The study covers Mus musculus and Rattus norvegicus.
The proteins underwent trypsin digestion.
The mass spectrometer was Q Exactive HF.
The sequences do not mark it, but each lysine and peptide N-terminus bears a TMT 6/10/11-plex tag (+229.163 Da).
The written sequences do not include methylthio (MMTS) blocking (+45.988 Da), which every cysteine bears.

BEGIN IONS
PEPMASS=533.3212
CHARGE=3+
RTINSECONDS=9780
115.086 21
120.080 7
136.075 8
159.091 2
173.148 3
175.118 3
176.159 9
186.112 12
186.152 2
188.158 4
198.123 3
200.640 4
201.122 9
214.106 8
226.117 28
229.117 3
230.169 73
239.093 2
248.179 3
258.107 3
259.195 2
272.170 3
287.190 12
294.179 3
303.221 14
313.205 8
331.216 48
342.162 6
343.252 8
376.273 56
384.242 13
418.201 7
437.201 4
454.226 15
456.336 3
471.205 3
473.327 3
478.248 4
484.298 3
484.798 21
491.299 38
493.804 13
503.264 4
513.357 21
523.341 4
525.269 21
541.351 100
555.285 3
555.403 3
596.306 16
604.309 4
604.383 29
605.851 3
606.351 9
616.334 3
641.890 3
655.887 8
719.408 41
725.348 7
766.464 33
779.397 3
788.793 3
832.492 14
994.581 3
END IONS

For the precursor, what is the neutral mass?
1596.942 Da, which is the difference m/z − 1.00728 multiplied by 3.

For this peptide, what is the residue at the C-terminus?
Lysine, K.

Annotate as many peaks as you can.
198.123 internal PQ-CO
201.122 internal ID-CO
226.117 internal PQ
229.117 internal ID
230.169 tag ion
294.179 y(3)-NH3(2+)
303.221 a(1)
331.216 b(1)
376.273 y(1)
454.226 internal PQID
491.299 y(2)
513.357 a(3)
523.341 b(3)-H2O
541.351 b(3)
604.383 y(3)
719.408 y(4)
766.464 b(5)
832.492 y(5)

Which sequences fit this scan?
{"TPLPQIDLDK": "99%"}

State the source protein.
Serine/threonine-protein phosphatase 4 regulatory subunit 1 (Ppp4r1, Q8VI02, Rattus norvegicus), residues 458 to 467.